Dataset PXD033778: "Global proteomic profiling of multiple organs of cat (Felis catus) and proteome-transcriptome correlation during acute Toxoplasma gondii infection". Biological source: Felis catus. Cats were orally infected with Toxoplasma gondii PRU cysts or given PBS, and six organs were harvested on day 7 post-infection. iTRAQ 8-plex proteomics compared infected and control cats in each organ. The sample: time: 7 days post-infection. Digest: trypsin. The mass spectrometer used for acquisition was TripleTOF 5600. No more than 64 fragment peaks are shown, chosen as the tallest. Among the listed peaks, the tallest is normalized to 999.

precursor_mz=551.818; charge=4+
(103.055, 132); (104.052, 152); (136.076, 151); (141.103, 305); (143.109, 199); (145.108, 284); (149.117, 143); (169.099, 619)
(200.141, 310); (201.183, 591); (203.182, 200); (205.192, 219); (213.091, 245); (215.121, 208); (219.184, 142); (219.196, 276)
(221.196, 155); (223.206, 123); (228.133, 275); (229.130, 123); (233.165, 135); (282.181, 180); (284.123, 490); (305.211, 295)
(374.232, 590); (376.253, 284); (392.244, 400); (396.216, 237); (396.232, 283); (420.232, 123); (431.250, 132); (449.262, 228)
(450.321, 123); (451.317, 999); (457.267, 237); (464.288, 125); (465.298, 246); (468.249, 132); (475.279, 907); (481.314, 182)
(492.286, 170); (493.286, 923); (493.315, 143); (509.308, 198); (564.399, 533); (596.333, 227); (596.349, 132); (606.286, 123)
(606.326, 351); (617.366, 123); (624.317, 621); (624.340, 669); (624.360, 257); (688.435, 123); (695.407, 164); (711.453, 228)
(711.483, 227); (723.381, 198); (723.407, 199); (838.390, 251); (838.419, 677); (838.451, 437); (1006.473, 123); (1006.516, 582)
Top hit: [iTRAQ8plex]-STMVDPAINLFFLK[iTRAQ8plex]
Est. probability: 0.99
Mods: an iTRAQ 8-plex tag on the N-terminus and an iTRAQ 8-plex tag on K14; Chemical formula: C89[13C]14H166N22[15N]2O26S; Calculated monoisotopic mass: 2203.2536 Da; Backbone bonds with an ion: 9 of 13; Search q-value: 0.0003; Organism: Felis catus; Precursor neutral mass: 2203.243 Da; Stretches of unproven order: P6-A7, I8-F11
Peak labels:
(103.055, 132) none; (104.052, 152) imm(M); (136.076, 151) none; (141.103, 305) none; (143.109, 199) none; (145.108, 284) none; (149.117, 143) none; (169.099, 619) none
(200.141, 310) none; (201.183, 591) none; (203.182, 200) none; (205.192, 219) none; (213.091, 245) none; (215.121, 208) none; (219.184, 142) none; (219.196, 276) none
(221.196, 155) none; (223.206, 123) none; (228.133, 275) none; (229.130, 123) none; (233.165, 135) none; (282.181, 180) internal-PAI; (284.123, 490) internal-DPA; (305.211, 295) intact tag
(374.232, 590) none; (376.253, 284) none; (392.244, 400) b1; (396.216, 237) none; (396.232, 283) none; (420.232, 123) none; (431.250, 132) none; (449.262, 228) none
(450.321, 123) none; (451.317, 999) y1; (457.267, 237) none; (464.288, 125) none; (465.298, 246) a2; (468.249, 132) none; (475.279, 907) b2-H2O; (481.314, 182) none
(492.286, 170) none; (493.286, 923) b2; (493.315, 143) none; (509.308, 198) internal-PAINL; (564.399, 533) y2; (596.333, 227) a3; (596.349, 132) none; (606.286, 123) none
(606.326, 351) b3-H2O; (617.366, 123) none; (624.317, 621) none; (624.340, 669) b3; (624.360, 257) none; (688.435, 123) none; (695.407, 164) a4; (711.453, 228) none
(711.483, 227) y3; (723.381, 198) none; (723.407, 199) b4; (838.390, 251) none; (838.419, 677) b5; (838.451, 437) none; (1006.473, 123) none; (1006.516, 582) b7